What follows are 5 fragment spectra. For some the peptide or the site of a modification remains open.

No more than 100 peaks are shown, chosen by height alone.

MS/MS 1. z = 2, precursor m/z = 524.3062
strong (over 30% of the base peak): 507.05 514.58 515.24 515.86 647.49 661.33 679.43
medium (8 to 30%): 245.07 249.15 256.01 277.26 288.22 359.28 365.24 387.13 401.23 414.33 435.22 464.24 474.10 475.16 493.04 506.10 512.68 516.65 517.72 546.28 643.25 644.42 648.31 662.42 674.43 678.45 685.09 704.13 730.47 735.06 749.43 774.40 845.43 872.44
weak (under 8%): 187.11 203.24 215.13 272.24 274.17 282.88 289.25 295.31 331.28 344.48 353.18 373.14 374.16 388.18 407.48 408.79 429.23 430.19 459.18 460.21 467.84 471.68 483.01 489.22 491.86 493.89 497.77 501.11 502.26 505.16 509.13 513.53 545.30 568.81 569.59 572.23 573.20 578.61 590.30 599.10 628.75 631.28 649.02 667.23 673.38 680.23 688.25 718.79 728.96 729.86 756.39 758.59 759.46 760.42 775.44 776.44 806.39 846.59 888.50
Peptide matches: no reliable match
Precursor neutral mass: 1046.598 Da

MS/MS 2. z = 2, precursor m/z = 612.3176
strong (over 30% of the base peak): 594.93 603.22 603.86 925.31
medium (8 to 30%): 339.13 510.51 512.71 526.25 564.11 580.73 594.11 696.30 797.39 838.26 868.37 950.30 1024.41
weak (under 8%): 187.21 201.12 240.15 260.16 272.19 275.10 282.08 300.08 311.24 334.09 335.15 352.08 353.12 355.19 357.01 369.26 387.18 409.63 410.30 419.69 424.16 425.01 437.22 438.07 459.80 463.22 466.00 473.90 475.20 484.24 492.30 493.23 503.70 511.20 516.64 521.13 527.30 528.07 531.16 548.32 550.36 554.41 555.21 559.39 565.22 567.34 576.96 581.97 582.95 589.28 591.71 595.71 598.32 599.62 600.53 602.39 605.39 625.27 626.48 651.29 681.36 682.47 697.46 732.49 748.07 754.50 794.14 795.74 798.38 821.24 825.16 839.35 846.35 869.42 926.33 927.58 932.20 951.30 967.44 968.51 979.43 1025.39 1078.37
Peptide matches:
1. QQVATAVTYDK | secure
Elemental formula: C53H86N14O19; Share of listed intensity explained: 31%; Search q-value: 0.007; Precursor neutral mass: 1222.621 Da
Fragment ions:
240.15: b2-NH3
339.13: b3-NH3
484.24: y9++
511.20: b5-NH3
526.25: y4
527.30: y4 isotope
603.22: parent-H2O++
625.27: y5
681.36: b7-NH3
682.47: b7-NH3 isotope
696.30: y6
697.46: y6 isotope
797.39: y7
798.38: y7 isotope
868.37: y8
869.42: y8 isotope
967.44: y9

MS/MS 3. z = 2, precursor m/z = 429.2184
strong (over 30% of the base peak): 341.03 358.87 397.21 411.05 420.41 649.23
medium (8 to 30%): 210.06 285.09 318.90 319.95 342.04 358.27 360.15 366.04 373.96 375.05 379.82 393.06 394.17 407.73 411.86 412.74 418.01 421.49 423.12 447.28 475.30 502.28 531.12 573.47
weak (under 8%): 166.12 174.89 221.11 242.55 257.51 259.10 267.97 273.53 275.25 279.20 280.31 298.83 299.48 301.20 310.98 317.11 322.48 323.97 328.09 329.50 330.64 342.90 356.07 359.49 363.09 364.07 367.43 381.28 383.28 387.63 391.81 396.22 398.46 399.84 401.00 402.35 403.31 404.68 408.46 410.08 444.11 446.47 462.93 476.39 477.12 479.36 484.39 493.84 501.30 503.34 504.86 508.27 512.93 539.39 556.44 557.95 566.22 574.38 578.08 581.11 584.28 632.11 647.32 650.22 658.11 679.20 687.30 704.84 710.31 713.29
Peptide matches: unknown
Precursor neutral mass: 856.422 Da

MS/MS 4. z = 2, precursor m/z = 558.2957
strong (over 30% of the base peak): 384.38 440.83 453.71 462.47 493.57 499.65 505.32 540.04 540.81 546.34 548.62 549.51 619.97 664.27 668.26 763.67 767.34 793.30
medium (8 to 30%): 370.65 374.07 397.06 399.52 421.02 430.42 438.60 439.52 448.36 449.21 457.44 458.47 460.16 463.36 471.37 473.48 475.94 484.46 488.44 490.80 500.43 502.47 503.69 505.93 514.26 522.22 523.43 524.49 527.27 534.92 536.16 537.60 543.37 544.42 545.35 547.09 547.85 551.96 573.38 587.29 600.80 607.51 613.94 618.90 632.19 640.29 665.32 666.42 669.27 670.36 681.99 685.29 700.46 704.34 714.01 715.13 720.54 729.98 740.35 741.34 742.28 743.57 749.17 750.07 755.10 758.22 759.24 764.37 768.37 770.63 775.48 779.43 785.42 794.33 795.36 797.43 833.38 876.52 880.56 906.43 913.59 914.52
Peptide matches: unknown
Precursor neutral mass: 1114.577 Da

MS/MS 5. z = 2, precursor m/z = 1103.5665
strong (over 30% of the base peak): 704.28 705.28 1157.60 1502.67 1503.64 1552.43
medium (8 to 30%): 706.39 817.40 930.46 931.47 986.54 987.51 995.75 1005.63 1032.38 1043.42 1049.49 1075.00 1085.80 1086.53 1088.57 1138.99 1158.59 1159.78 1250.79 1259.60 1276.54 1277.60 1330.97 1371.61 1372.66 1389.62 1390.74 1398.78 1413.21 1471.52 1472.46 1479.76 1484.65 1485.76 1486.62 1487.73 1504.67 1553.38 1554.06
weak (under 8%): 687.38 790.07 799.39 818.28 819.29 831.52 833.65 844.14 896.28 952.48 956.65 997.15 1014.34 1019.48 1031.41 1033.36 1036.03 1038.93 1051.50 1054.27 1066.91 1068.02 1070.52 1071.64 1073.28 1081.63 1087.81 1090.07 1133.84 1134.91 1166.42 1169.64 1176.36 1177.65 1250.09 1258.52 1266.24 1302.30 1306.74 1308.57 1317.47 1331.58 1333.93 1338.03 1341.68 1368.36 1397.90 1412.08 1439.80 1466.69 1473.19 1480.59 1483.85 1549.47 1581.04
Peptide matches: none found
Precursor neutral mass: 2205.118 Da

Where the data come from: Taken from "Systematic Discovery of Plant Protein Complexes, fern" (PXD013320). The biological material was derived from Ceratopteris richardii. Peptides were produced with trypsin as the protease. Recorded on Orbitrap Fusion. MS2 resolution: low (0.5 m/z tolerance).